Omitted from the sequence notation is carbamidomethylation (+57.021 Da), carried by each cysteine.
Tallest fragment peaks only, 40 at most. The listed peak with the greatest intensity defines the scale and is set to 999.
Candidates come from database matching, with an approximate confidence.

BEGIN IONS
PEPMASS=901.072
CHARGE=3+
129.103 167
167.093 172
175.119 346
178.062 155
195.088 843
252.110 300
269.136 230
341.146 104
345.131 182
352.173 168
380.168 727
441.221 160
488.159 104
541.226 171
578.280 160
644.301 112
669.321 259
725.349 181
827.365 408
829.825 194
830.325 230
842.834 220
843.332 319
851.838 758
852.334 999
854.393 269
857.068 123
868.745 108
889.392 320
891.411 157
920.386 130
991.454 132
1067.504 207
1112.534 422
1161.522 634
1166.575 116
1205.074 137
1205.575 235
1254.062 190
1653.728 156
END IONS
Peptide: GHGQPGADAEKPFY[Phospho]VNVEFHHER - 0.99
Chemical formula: C117H166N35O38P
Explained intensity: 53%
Neutral mass: 2700.194 Da
Peak labels:
mz,ion
195.09,b2
380.17,b4
1161.52,y19++
827.37,y12++
175.12,y1
252.11,b3
854.39,y6
1067.50,y8
1254.06,y21++
725.35,y5
167.09,a2
541.23,PGADAE internal
352.17,a4
441.22,y3
578.28,y4
891.41,y13++
1653.73,y12
991.45,y15++
920.39,b10
1166.58,y9
341.15,PGAD internal
488.16,PFY[Phospho] internal

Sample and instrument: The peptides are synthetic standards.